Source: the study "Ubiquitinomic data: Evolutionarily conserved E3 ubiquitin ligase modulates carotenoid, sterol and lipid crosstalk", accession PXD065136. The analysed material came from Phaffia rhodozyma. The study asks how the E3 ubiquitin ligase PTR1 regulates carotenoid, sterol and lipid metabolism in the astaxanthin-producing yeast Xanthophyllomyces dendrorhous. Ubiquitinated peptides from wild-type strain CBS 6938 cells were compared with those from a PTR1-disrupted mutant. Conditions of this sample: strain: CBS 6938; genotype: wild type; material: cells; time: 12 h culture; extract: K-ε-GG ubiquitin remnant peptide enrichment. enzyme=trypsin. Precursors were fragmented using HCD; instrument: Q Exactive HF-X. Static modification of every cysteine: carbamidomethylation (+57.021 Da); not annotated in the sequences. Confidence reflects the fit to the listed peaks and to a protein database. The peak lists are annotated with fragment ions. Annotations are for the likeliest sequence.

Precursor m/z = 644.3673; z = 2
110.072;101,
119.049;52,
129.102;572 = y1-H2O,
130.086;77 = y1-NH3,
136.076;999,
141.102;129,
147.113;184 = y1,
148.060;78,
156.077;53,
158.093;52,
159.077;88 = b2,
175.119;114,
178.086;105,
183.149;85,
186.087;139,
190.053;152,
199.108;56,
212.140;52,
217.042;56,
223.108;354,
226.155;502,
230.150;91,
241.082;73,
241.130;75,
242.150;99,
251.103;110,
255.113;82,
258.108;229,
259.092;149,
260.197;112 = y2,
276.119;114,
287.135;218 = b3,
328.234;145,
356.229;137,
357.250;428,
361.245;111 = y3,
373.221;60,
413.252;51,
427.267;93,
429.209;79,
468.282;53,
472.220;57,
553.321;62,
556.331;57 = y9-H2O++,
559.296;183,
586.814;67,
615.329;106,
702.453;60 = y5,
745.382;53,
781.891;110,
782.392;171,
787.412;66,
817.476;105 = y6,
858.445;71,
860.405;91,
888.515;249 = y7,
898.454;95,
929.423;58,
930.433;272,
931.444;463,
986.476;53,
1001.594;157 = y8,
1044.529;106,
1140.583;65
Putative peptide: TGQLADK[GG]VTLK (0.99)
Elemental formula: C55H98N16O19; Error: +0.5 ppm; Bonds covered: 8 of 10; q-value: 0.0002; Taxon: Phaffia rhodozyma